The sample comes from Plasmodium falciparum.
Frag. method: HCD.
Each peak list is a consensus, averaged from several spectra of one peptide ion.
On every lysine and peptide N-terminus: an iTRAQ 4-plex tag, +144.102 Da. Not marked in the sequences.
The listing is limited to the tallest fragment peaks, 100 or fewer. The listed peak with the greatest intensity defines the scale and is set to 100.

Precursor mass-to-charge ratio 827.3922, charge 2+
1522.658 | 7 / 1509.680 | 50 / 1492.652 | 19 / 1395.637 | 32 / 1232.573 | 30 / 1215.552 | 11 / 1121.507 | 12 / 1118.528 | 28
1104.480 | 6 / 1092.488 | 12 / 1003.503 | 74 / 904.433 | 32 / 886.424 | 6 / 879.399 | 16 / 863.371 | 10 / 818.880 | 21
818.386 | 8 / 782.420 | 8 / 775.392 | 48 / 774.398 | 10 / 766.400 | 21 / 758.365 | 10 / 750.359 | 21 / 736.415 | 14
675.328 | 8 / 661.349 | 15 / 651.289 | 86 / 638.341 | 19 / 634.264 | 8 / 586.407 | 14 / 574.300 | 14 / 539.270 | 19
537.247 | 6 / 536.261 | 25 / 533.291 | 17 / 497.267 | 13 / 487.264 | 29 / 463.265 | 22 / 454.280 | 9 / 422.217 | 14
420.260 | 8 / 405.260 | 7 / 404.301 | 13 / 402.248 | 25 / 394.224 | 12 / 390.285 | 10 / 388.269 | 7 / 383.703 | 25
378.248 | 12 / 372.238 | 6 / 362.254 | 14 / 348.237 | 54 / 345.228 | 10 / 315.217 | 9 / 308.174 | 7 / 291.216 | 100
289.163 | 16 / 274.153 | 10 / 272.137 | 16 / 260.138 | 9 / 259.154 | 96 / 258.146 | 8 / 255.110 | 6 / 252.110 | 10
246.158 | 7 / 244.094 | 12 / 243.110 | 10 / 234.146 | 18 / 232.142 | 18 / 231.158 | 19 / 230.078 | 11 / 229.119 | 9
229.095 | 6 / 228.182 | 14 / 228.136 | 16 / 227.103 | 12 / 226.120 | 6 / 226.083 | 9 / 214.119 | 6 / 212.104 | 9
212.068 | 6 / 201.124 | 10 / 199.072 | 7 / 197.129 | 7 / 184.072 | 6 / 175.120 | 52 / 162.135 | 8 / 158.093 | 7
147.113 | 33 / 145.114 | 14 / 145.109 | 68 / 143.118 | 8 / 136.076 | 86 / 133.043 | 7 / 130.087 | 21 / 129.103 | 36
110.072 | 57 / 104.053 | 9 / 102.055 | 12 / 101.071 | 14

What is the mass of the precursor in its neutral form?
By the relation M = (m/z − 1.00728) × 2, M is 1652.770 Da.

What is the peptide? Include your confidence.
NYNDVENQMLNR (prob. 99%)

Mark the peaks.
175.12 is y1 | 289.16 is y2 | 402.25 is y3 | 533.29 is y4 | 661.35 is y5 | 775.39 is y6 | 904.43 is y7 | 1003.50 is y8 | 1118.53 is y9 | 1232.57 is y10 | 1395.64 is y11 | 259.15 is b1 | 422.22 is b2 | 536.26 is b3 | 651.29 is b4 | 750.36 is b5 | 879.40 is b6 | 1121.51 is b8 | 158.09 is y1-NH3 | 272.14 is y2-NH3 | 758.37 is y6-NH3 | 886.42 is y7-H2O | 1215.55 is y10-NH3 | 634.26 is b4-NH3 | 1104.48 is b8-NH3 | 231.16 is a1 | 394.22 is a2 | 818.39 is parent-H2O(2+) | 818.88 is parent-NH3(2+) | 201.12 is internal VE-CO | 226.08 is internal EN-H2O | 228.14 is internal LN | 229.12 is internal VE | 230.08 is internal ND | 243.11 is internal NQ | 244.09 is internal EN | 101.07 is imm(Q) | 102.06 is imm(E) | 104.05 is imm(M) | 136.08 is imm(Y) | 145.11 is intact tag

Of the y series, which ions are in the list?
y1, y2, y3, y4, y5, y6, y7, y8, y9, y10 and y11.